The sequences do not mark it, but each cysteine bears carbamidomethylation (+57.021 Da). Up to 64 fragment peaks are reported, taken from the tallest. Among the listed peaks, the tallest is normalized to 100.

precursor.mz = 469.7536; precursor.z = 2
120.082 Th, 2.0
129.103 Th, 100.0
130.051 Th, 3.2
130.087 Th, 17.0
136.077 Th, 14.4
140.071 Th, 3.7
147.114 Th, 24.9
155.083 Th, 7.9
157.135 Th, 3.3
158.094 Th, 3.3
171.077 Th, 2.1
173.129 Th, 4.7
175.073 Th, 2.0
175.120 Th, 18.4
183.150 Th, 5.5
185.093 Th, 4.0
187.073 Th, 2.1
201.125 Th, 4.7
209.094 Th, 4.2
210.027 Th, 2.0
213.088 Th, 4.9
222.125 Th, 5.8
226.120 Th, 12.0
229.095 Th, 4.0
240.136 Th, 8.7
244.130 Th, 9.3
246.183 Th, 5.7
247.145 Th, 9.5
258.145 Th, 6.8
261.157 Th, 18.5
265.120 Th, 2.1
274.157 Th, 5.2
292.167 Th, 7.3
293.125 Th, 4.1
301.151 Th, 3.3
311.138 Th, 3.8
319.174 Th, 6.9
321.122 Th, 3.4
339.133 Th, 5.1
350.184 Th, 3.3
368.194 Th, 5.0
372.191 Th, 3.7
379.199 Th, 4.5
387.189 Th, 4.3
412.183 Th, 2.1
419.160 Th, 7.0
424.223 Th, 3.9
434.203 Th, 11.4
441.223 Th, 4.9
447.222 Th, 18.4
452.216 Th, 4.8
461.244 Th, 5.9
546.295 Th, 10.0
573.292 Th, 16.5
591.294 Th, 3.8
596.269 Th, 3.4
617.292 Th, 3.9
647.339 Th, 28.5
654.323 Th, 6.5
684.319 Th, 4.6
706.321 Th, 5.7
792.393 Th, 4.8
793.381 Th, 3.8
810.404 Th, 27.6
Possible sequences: {"KYTVGENK": "99%"}
Formula: C41H67N11O14
Calculated monoisotopic mass: 937.4869 Da
Mass error: +6.1 ppm
Matched intensity: 58%
Cleavages seen: 6 of 7
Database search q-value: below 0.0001
Neutral mass: 937.493 Da
Order not shown by the fragments: G5-E6
What each peak is: 129.103 -> y1-H2O, 130.087 -> y1-NH3, 136.077 -> imm. Y, 147.114 -> y1, 240.136 -> internal-TVG-H2O, 244.130 -> y2-NH3, 258.145 -> internal-TVG, 261.157 -> y2, 274.157 -> b2-H2O, 292.167 -> b2, 372.191 -> y3-H2O, 387.189 -> internal-TVGE, 447.222 -> y4, 461.244 -> parent-NH3 2+, 546.295 -> y5, 647.339 -> y6, 792.393 -> b7, 793.381 -> y7-NH3, 810.404 -> y7

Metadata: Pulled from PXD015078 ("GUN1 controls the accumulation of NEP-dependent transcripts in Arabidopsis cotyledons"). The sample was taken from Arabidopsis thaliana. Soluble proteins from ground 6 DAS seedlings in HEPES buffer, short SDS-PAGE, in-gel trypsin digestion; nanoLC on a 40 cm C18 column, 60 min gradient, Q Exactive HF DDA (top 30). The digesting enzyme was trypsin.